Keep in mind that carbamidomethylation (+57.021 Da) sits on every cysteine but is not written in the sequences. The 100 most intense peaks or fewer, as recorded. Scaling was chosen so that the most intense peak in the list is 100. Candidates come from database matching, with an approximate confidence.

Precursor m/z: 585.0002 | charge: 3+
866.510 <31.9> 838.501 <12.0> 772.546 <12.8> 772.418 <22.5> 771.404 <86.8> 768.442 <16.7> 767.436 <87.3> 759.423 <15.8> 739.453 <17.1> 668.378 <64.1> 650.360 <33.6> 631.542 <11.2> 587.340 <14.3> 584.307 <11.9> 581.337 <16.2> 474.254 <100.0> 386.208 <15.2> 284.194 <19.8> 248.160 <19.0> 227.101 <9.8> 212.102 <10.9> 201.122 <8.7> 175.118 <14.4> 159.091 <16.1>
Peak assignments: 248.160 [y2], 474.254 [y4], 587.340 [y5], 759.423 [y7], 581.337 [b5], 668.378 [b6], 767.436 [b7], 866.510 [b8], 650.360 [b6-H2O], 227.101 [int PE], 768.442 [b7 M+1]
Match: RPVIDSVVQTALPETK
Match probability: 0.99
Elemental formula: C77H133N21O25
Share of listed intensity explained: 61%
Cleavages seen: 8 of 15
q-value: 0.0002

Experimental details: Experimental condition: organism: marine phytoplankton community (marine metagenome); material: seawater particulate biomass on GFF filter; setting: coastal Antarctic surface ocean, shipboard incubation. Digestion protease: trypsin. What were the spectra measured on? Orbitrap Fusion.